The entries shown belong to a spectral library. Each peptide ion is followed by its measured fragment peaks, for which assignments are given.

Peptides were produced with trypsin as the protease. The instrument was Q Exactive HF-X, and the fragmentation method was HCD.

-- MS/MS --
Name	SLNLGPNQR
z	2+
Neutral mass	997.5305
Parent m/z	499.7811
Product m/z   INTENSITY         Ion
    110.073          43
    120.083         110
    127.090          27
    129.104         191
    130.067          89
    130.088          54
    136.077          32
    143.121          31   int LG-CO
    147.115          90
    158.096          27     y1-NH3+
    169.064          25
    170.062         398
    171.117          26      int LG
    173.131         801         a2+
    175.121         114         y1+
    183.115          47     b2-H2O+
    186.090          48
    187.110         273
    199.183          38
    200.142         213   int LN-CO
    201.126         310         b2+
    211.147          42
    213.128          27
    215.106          39
    215.143          27
    228.138         136      int LN
    243.139          29
    258.148          45
    273.125          32
    276.160          34
    286.155          30        y5++
    289.137         192
    315.171         292         b3+
    317.133         121
    338.187          35
    342.699          26        y6++
    343.242          40
    344.143          56
    353.223          29
    369.218          29
    372.187          30
    378.734          31
    386.251          35
    397.183          44
    428.256          28         b4+
    455.178          31
    456.324         113
    472.284          35
    482.269          82
    497.254          26     y4-NH3+
    506.219          26
    514.280         345         y4+
    517.270          27
    554.273          48     y5-NH3+
    571.302        1000         y5+
    684.389         279         y6+
    694.374          33
    700.432          40
    781.406         133     y7-NH3+
    782.398          26
    783.333         114
    798.432         451         y7+
    814.468          26
    922.475          30
Assignment confidence: firm

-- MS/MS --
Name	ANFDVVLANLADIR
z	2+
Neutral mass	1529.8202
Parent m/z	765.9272
Product m/z   INTENSITY         Ion
    109.396          41
    120.083         188  immonium F
    129.104          29
    136.077          41
    141.067          67
    158.095          50         a2+
    169.063         114     b2-NH3+
    171.115          36
    175.121         156         y1+
    185.167          79   int VL-CO
    186.090         598         b2+
    213.163          63      int VL
    215.105          61      int DV
    215.143          34
    234.127          38   int NF-CO
    240.138          54
    251.153          30
    262.122         100      int NF
    263.106          98      int FD
    285.160          47
    288.142          81
    288.207         706         y2+
    300.918          70
    300.962          38
    314.177          52     int DVV
    316.133          29     b3-NH3+
    325.153          33
    333.159         109         b3+
    359.176          49
    362.175         143     int FDV
    377.150         112     int NFD
    400.188          38
    403.234         120         y3+
    430.177          41     b4-H2O+
    431.161         187     b4-NH3+
    448.187         326         b4+
    459.193          38
    461.248          36    int FDVV
    474.273          97         y4+
    476.218          52    int NFDV
    484.223          64
    485.217          37
    502.236         118
    512.222          32
    519.264          96         a5+
    529.248          41     b5-H2O+
    530.231         130     b5-NH3+
    547.256         250         b5+
    575.291          34
    587.360          74         y5+
    601.308          48
    615.324          39
    629.302          92     b6-NH3+
    646.327          97         b6+
    660.346          32
    701.403         345         y6+
    742.384          45     b7-NH3+
    772.440         753         y7+
    885.526        1000         y8+
    984.596         979         y9+
   1021.566          29
   1083.668         227        y10+
   1198.693         231        y11+
   1345.760          92        y12+
Assignment confidence: firm

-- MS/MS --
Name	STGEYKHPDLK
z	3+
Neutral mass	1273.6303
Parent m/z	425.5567
Product m/z   INTENSITY         Ion
    102.057         138  immonium E
    110.073         192  immonium H
    116.072         539
    120.083          95
    129.104         795     y1-H2O+
    130.089         242     y1-NH3+
    131.120         131
    136.064         113
    136.078         209  immonium Y
    141.068         119
    141.104         166
    143.084         373
    147.115         533         y1+
    159.079         178
    161.094         454         a2+
    169.063          93
    169.099         176
    175.121         103
    183.152         339
    187.074         146
    189.090         312         b2+
    213.091         131
    224.107          89
    231.128         130
    236.645          85        y4++
    242.154         117
    242.190         100     y2-H2O+
    252.100         219
    258.669          88
    260.201         645         y2+
    292.169         113
    300.914         102
    300.955         169
    305.187         645
    316.101         872
    318.100         135
    372.184          79
    372.519         172
    372.853         189
    373.184         241
    383.715          80
    384.216         593
    396.545          92      y10+++
    417.137          87
    450.754         111        y7++
    464.718          80
    472.286         358         y4+
    498.319          81
    499.242         125
    508.236          80        b9++
    515.328         872
    516.330        1000
    543.791         351        y9++
    545.310         145
    553.281         156
    591.334         104     y5-H2O+
    594.315         128       y10++
    597.289         208
    609.315         359
    681.344         236
    682.338          80
    698.330          79
    752.376         199
    827.377         154
Assignment confidence: firm

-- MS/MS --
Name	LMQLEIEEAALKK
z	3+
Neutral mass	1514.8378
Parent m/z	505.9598
Product m/z   INTENSITY         Ion
    101.073         120  immonium Q
    102.057         262  immonium E
    104.055         241  immonium M
    110.073         749
    129.104         512     y1-H2O+
    130.088         183     y1-NH3+
    147.115         379         y1+
    169.136        1000
    183.152          92
    185.094         123
    185.168         661
    186.127         109
    197.131         173
    204.137         433
    213.163         147
    214.158         144
    215.142         132
    217.140         756         a2+
    242.153         109
    243.137         159
    245.136         174         b2+
    249.093         142
    260.110         249
    275.212         126         y2+
    277.089         195
    317.223         246
    327.136         119
    337.671         269
    366.183         104
    369.670         103
    371.197          99     int QLE
    373.195         193         b3+
    391.134          99
    451.280         113        y8++
    457.749         457
    459.336         151         y4+
    472.294         685
    484.257         551
    530.372         196         y5+
    533.300         301
    537.279         207
    562.819         249
    572.344          93       y10++
    601.280         104
    615.323         116         b5+
    619.842         108
    627.367         377   y11-H2O++
    627.863         481   y11-NH3++
    629.278          97
    651.351         128
    659.417         233         y6+
    664.341         440
    675.357         117
    684.367          98
    689.356         115
    701.891         166       y12++
    777.429         322
    788.460         357         y7+
    834.463         113
    901.548         260         y8+
    914.486         260
    936.511         112
   1030.593         190         y9+
   1143.673         155        y10+
Assignment confidence: firm